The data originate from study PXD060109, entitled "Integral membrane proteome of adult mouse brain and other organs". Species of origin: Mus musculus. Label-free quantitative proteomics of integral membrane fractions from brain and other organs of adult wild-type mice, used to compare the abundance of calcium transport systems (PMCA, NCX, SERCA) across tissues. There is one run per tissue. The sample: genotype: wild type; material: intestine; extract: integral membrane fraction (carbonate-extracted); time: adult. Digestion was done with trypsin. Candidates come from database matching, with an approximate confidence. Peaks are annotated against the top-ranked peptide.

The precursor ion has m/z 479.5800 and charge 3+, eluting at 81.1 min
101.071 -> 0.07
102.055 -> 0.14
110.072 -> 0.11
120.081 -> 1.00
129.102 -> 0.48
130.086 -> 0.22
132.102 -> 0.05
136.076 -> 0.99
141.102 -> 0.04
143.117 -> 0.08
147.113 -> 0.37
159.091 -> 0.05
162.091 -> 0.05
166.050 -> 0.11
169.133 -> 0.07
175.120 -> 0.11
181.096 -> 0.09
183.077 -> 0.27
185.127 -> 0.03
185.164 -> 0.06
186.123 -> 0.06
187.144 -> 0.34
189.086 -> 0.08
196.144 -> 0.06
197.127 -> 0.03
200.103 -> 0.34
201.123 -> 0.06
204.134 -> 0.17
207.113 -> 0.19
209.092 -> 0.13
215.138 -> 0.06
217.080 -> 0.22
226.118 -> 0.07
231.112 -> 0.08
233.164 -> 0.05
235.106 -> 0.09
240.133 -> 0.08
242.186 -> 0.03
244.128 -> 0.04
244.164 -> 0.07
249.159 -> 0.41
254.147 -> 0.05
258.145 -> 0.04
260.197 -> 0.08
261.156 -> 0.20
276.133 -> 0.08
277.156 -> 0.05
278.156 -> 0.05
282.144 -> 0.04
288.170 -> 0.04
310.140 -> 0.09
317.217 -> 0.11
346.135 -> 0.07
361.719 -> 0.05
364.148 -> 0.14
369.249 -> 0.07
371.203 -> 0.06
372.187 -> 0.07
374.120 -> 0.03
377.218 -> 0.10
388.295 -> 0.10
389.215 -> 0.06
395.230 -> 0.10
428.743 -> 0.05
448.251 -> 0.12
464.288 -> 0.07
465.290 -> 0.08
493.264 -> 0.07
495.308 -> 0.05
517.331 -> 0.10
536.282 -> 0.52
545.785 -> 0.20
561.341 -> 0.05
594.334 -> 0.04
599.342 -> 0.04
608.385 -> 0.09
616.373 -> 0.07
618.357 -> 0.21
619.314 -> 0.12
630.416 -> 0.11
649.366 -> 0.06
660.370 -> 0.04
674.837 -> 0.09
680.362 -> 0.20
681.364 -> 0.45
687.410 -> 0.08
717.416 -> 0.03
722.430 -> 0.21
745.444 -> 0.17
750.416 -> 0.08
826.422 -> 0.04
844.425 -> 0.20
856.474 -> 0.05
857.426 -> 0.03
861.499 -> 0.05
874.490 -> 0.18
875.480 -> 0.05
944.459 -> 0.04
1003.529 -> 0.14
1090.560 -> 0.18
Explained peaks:
147.113,y1 +K
260.197,y2 +L
388.295,y3 +K
517.331,y4 +E
630.416,y5 +L
745.444,y6 +D
874.490,y7 +E
1003.529,y8 +E
1090.560,y9 +S
545.785,y9²⁺
619.314,y10²⁺ +F
200.103,b2 +AQ
129.102,y1-H2O
130.086,y1-NH3
242.186,y2-H2O
856.474,y7-H2O
428.743,y7-H2O²⁺
493.264,y8-H2O²⁺
674.837,y11-NH3²⁺
183.077,b2-NH3
364.148,internal-FSE
374.120,internal-EED
101.071,immonium Q
102.055,immonium E
120.081,immonium F
Interpretation: AQFSEEDLEKLK
Confidence in the match: 0.99
Monoisotopic mass: 1435.7195 Da
Mass error: -0.9 ppm
Bonds covered: 10 of 11
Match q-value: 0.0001
Protein match: NACHT, LRR and PYD domains-containing protein 6 (Nlrp6, Q91WS2)
Residues: 456-467
Protein's organism: Mus musculus